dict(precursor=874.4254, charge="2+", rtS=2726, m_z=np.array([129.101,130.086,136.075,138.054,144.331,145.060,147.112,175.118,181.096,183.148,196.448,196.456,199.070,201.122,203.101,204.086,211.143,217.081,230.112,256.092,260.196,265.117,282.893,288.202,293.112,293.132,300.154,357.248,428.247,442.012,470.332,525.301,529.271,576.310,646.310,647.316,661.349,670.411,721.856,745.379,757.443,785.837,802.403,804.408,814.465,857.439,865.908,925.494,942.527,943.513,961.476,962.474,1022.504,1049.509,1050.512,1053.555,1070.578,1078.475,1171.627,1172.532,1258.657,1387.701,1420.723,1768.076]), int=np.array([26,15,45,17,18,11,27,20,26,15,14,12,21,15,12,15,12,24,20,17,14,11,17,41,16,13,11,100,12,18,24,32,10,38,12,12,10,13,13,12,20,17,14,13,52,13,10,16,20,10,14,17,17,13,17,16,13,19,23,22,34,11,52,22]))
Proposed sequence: GSESESTQQGSAELPLK (0.90)
Modified residues: none
Theoretical neutral mass: 1746.8272 Da
Mass error: +5.2 ppm
Share of listed intensity explained: 36%
Bond coverage: 13 of 16
Protein match: FHF complex subunit HOOK interacting protein 1A (FHIP1A, A0A671YU57)
Residues: 658-674
Species: Sparus aurata
Precursor neutral mass: 1746.836 Da
Fragment assignments: {"y1-H2O": 129.10, "y1-NH3": 130.09, "b2": 145.06, "y1": 147.11, "b3-H2O": 256.09, "y2": 260.20, "y3": 357.25, "y4": 470.33, "y6": 670.41, "y7": 757.44, "y8": 814.47, "p-NH3^2": 865.91, "y9-NH3": 925.49, "y9": 942.53, "y10-NH3": 1053.56, "y10": 1070.58, "y11": 1171.63, "y12": 1258.66, "y13": 1387.70}

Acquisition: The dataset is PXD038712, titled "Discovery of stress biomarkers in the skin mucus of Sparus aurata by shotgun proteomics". The sample material stems from Sparus aurata. Recorded for this sample: material: skin mucus; treatment: hypoxia. Proteolysis was carried out with trypsin. Analysis was carried out on Q Exactive.